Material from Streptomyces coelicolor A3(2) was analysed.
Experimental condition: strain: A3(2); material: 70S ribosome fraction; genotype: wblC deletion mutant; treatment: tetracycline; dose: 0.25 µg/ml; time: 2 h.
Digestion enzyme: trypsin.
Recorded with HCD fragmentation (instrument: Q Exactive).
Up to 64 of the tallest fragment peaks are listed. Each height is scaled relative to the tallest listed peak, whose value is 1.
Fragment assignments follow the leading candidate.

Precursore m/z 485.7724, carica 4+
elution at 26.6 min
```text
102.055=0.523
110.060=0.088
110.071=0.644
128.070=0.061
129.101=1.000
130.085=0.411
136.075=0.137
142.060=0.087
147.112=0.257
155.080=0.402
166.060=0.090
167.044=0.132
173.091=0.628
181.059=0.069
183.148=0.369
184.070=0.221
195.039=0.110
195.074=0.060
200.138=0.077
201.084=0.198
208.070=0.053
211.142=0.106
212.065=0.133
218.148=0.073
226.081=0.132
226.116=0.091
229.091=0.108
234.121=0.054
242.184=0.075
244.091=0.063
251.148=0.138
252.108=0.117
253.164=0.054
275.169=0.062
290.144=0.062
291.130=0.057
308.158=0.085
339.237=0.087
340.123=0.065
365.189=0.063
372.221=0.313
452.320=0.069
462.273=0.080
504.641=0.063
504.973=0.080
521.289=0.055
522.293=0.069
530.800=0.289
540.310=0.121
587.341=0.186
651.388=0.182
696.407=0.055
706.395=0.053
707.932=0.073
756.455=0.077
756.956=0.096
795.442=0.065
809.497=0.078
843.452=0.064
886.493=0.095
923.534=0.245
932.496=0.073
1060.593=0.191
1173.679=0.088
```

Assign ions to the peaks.
147.112	y1+ +K
218.148	y2+ +A
275.169	y3+ +G
372.221	y4+ +P
540.310	y6+ +PA
696.407	y7+ +R
809.497	y8+ +L
923.534	y9+ +N
462.273	y9++
1060.593	y10+ +H
530.800	y10++
1173.679	y11+ +I
587.341	y11++
651.388	y12++ +K
707.932	y13++ +L
756.455	y14++ +P
504.641	y14+++
201.084	b2+ +AE
129.101	y1-H2O+
130.085	y1-NH3+
200.138	y2-H2O+
173.091	a2+
155.080	int PG
183.148	int PL-CO
211.142	int PL
226.081	int EN-H2O
226.116	int APG
229.091	int NN
242.184	int LK
244.091	int EN
251.148	int IH
252.108	int HN
339.237	int PLK
365.189	int IHN
452.320	int PLKI
521.289	int HNLR
102.055	E immonium
110.071	H immonium
504.973	y14+++ isotope
756.956	y14++ isotope

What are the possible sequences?
  AENNPLKIHNLRPAPGAK (confidence 99%)

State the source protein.
Large ribosomal subunit protein uL15 (rplO, P46787), residues 2 to 19.

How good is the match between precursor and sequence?
Theory gives m/z 485.7761; the error is then -7.6 ppm.